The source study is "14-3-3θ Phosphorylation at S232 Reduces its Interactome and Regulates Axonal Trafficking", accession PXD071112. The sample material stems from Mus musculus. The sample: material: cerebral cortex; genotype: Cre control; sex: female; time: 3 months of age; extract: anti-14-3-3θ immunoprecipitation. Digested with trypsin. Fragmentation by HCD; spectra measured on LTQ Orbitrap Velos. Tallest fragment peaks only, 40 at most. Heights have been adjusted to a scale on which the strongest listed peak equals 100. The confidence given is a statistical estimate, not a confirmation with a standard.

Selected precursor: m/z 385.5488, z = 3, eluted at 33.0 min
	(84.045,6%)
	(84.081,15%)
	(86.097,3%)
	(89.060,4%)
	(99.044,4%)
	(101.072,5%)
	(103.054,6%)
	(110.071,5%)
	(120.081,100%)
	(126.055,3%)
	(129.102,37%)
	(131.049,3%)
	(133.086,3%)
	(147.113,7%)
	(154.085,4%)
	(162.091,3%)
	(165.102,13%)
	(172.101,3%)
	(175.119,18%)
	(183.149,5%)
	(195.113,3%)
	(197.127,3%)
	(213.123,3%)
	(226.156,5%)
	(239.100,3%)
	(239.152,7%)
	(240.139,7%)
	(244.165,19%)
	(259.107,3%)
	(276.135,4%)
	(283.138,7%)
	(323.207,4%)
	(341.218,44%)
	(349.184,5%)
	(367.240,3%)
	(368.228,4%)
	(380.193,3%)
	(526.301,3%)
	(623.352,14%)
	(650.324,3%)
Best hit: FQQKPGQPPK
Certainty: 99%
Mods: none | Elemental formula: C53H83N15O14 | Intensity explained: 71% | Backbone bonds with an ion: 6 of 9 | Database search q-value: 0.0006 | Measured neutral mass: 1153.625 Da
What each peak is:
	(84.045,6%) <immonium Q-NH3>
	(84.081,15%) <immonium K-NH3>
	(86.097,3%) <?>
	(89.060,4%) <?>
	(99.044,4%) <?>
	(101.072,5%) <immonium Q>
	(103.054,6%) <?>
	(110.071,5%) <?>
	(120.081,100%) <immonium F>
	(126.055,3%) <?>
	(129.102,37%) <y1-H2O>
	(131.049,3%) <?>
	(133.086,3%) <?>
	(147.113,7%) <y1>
	(154.085,4%) <?>
	(162.091,3%) <?>
	(165.102,13%) <?>
	(172.101,3%) <?>
	(175.119,18%) <?>
	(183.149,5%) <?>
	(195.113,3%) <int PP>
	(197.127,3%) <?>
	(213.123,3%) <?>
	(226.156,5%) <y2-H2O>
	(239.100,3%) <?>
	(239.152,7%) <?>
	(240.139,7%) <?>
	(244.165,19%) <y2>
	(259.107,3%) <b2-NH3>
	(276.135,4%) <b2>
	(283.138,7%) <int PGQ>
	(323.207,4%) <y3-H2O>
	(341.218,44%) <y3>
	(349.184,5%) <?>
	(367.240,3%) <?>
	(368.228,4%) <?>
	(380.193,3%) <int PGQP>
	(526.301,3%) <y5>
	(623.352,14%) <y6>
	(650.324,3%) <?>